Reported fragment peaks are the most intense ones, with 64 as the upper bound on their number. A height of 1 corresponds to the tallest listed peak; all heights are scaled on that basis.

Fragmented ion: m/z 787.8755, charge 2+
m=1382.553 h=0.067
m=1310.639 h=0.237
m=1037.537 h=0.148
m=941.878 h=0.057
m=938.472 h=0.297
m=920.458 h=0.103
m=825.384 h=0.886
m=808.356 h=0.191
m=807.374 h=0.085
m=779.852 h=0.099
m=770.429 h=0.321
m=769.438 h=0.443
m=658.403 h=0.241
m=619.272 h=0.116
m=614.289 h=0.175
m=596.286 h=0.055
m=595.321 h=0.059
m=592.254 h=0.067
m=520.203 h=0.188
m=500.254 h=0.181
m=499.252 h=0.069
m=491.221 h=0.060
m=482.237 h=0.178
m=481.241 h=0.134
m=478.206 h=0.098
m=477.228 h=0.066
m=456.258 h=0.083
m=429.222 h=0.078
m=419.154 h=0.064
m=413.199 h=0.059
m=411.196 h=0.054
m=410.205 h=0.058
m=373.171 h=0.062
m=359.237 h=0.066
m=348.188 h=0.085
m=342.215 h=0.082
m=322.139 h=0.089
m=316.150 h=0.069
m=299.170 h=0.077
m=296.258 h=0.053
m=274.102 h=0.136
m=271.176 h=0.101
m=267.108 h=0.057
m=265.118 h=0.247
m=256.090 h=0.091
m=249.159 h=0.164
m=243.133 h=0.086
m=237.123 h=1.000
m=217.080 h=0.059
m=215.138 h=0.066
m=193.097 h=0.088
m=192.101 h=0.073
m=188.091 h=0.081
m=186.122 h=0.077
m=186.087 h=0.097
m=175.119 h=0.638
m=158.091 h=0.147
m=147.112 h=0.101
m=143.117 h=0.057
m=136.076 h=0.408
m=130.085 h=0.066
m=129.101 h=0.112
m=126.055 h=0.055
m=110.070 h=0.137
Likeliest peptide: TYGSEVLPNHENSK - very high
PTMs: none
Theoretical neutral mass: 1573.7372 Da
Precursor mass error: -0.5 ppm
Bond coverage: 9 of 13
From protein: Glutathione hydrolase proenzyme (ggt, P18956)
Residues: 193-206
Organism: Escherichia coli
Residues whose order the peaks leave open: T1-Y2, S4-E5, P8-N9, N12-S13
Peak labels: imm(H) at 110.070, y1-H2O at 129.101, y1-NH3 at 130.085, imm(Y) at 136.076, y1 at 147.112, int. SE at 217.080, a2 at 237.123, int. GSE-H2O at 256.090, b2 at 265.118, int. HE at 267.108, int. GSE at 274.102, int. SEV at 316.150, b3 at 322.139, y3 at 348.188, int. GSEV at 373.171, y7^2 at 413.199, y4 at 477.228, int. PNHE at 478.206, b5-H2O at 520.203, y5-H2O at 596.286, y5 at 614.289, b6-H2O at 619.272, y7-H2O at 807.374, y7-NH3 at 808.356, y7 at 825.384, y8-H2O at 920.458, y8 at 938.472, y9 at 1037.537, y12 at 1310.639

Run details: The analysed material came from Escherichia coli. Protease for the digest: trypsin. Spectra were recorded on Q Exactive using HCD fragmentation.